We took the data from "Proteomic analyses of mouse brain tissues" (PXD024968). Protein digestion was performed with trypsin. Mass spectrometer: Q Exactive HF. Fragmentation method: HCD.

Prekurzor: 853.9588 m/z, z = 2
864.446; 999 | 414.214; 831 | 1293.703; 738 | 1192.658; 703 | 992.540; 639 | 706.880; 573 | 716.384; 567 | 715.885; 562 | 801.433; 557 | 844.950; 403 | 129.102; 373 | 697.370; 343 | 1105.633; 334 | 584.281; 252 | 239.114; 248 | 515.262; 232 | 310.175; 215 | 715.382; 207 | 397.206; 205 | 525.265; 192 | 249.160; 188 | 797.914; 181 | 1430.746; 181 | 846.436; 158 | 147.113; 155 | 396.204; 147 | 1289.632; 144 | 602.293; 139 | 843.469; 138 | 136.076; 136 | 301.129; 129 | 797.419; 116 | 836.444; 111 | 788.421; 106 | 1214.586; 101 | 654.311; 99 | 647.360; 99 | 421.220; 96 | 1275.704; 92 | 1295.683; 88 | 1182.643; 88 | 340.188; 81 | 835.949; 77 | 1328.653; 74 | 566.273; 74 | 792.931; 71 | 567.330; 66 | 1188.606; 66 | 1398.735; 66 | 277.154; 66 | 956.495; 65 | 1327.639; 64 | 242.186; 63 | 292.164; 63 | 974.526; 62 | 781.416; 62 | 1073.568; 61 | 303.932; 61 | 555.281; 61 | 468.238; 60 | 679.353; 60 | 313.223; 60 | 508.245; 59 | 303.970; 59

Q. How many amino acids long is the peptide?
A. The peptide is 14 residues long.

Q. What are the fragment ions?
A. 147.113: y1, 310.175: y2, 397.206: y3, 525.265: y4, 654.311: y5, 864.446: y7, 992.540: y8, 1105.633: y9, 1192.658: y10, 1293.703: y11, 647.360: y11++, 1430.746: y12, 715.885: y12++, 797.419: y13++, 277.154: b2, 414.214: b3, 515.262: b4, 602.293: b5, 715.382: b6, 843.469: b7, 1182.643: b10, 129.102: y1-H2O, 292.164: y2-H2O, 508.245: y4-NH3, 846.436: y7-H2O, 974.526: y8-H2O, 1275.704: y11-H2O, 706.880: y12-H2O++, 788.421: y13-H2O++, 396.204: b3-H2O, 584.281: b5-H2O, 697.370: b6-H2O, 249.160: a2, 844.950: prec-H2O++, 239.114: internal HT, 242.186: internal IK, 301.129: internal YH, 340.188: internal PLE, 555.281: internal PLEQS, 136.076: imm(Y), 716.384: y12++ M+1, 797.914: y13++ M+1

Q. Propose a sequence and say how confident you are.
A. IYHTSIKPLEQSYK (prob. 99%)

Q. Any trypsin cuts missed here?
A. There are none.

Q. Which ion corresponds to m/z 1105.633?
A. The ion at m/z 1105.633 is y9, corresponding to the last 9 residues (IKPLEQSYK), charge 1+.

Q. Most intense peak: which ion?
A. The m/z 864.446 peak is y7, meaning the last 7 residues (PLEQSYK), charge 1+.

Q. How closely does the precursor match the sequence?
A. The theoretical m/z is 853.9592, which gives an error of -0.5 ppm.